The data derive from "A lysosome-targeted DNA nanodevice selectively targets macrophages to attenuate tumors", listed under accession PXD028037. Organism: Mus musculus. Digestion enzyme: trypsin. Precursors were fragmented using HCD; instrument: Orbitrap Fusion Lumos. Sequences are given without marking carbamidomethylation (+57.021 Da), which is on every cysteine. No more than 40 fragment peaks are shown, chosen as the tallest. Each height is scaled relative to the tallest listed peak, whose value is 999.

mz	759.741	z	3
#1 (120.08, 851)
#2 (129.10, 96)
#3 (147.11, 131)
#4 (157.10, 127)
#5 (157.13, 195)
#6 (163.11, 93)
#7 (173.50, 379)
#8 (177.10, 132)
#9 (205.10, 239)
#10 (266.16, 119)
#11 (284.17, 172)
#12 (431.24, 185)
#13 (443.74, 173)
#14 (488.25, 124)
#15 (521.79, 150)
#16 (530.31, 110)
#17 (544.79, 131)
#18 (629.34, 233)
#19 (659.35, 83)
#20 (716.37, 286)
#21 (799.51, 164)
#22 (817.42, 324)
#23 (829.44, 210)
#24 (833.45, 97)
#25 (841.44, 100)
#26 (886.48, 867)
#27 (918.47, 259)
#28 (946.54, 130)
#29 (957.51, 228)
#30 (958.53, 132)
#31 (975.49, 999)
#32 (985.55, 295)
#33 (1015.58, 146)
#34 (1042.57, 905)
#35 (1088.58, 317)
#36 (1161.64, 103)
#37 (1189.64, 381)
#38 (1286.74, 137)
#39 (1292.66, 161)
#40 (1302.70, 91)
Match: RMILDSLGVGFLGTGTEVFHK (confidence 99%)
PTMs: none; Molecular formula: C103H165N27O29S; Calculated mass: 2276.1987 Da; Share of listed intensity explained: 79%; Bonds covered: 14 of 20; Source protein: Cis-aconitate decarboxylase (Acod1, P54987); Protein's organism: Mus musculus; Measured neutral mass: 2276.201 Da
Annotated peaks:
#1 (120.08, 851) immonium F
#2 (129.10, 96) y1-H2O
#3 (147.11, 131) y1
#4 (157.10, 127) GV internal
#5 (157.13, 195) ?
#6 (163.11, 93) ?
#7 (173.50, 379) ?
#8 (177.10, 132) GF-CO internal
#9 (205.10, 239) GF internal
#10 (266.16, 119) y2-H2O
#11 (284.17, 172) y2
#12 (431.24, 185) y3
#13 (443.74, 173) b8 2+
#14 (488.25, 124) y9 2+
#15 (521.79, 150) b10 2+
#16 (530.31, 110) y4
#17 (544.79, 131) y10 2+
#18 (629.34, 233) b5
#19 (659.35, 83) y5
#20 (716.37, 286) b6
#21 (799.51, 164) ?
#22 (817.42, 324) y7
#23 (829.44, 210) ?
#24 (833.45, 97) ?
#25 (841.44, 100) ?
#26 (886.48, 867) b8
#27 (918.47, 259) y8
#28 (946.54, 130) ?
#29 (957.51, 228) ?
#30 (958.53, 132) ?
#31 (975.49, 999) y9
#32 (985.55, 295) b9
#33 (1015.58, 146) ?
#34 (1042.57, 905) b10
#35 (1088.58, 317) y10
#36 (1161.64, 103) a11
#37 (1189.64, 381) b11
#38 (1286.74, 137) ?
#39 (1292.66, 161) y12
#40 (1302.70, 91) ?